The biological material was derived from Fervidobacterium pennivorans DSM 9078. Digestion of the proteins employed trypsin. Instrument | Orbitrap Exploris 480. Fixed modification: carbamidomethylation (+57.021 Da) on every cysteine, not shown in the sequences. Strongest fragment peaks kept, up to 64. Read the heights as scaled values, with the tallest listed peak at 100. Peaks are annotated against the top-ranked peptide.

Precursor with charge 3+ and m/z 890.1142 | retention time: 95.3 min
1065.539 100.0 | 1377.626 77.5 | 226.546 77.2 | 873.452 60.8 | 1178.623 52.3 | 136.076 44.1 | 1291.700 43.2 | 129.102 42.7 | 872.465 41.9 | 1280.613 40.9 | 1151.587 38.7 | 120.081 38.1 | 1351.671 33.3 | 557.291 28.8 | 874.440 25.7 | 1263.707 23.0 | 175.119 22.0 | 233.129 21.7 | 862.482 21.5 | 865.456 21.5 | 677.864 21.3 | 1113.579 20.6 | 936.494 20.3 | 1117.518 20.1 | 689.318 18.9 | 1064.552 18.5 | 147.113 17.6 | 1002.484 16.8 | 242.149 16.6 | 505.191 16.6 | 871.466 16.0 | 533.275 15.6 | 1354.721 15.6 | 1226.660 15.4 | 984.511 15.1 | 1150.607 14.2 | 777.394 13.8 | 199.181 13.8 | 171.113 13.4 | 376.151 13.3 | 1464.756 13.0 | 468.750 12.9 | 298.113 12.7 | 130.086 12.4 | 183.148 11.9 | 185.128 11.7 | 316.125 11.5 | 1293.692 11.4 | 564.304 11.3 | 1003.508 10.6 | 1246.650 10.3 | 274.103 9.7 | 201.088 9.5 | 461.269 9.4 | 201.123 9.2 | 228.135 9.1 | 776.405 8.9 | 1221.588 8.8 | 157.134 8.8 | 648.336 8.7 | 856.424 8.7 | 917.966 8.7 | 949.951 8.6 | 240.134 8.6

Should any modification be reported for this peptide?
None to report.

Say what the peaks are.
1065.539 (b9), 1377.626 (y11), 873.452 (y7), 1178.623 (b10), 136.076 (imm. Y), 1291.700 (b11), 129.102 (y1-H2O), 120.081 (b2-NH3++), 1263.707 (a11), 865.456 (b7), 936.494 (b8), 1117.518 (y9), 689.318 (y11++), 147.113 (y1), 1002.484 (y8), 505.191 (internal PYDE), 533.275 (b9++), 171.113 (internal LG), 376.151 (internal PYD), 468.750 (b8++), 130.086 (y1-NH3), 201.088 (internal AE), 461.269 (y4), 228.135 (internal VQ), 776.405 (y6), 856.424 (y7-NH3)

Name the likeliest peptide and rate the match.
VRELGFYAELLPYDEPWESVQK (99%)

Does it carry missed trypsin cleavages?
1, on the C-terminal side of R2.

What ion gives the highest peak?
Assignment for m/z 1065.539: b9, i.e. the first 9 residues (VRELGFYAE), charge 1+.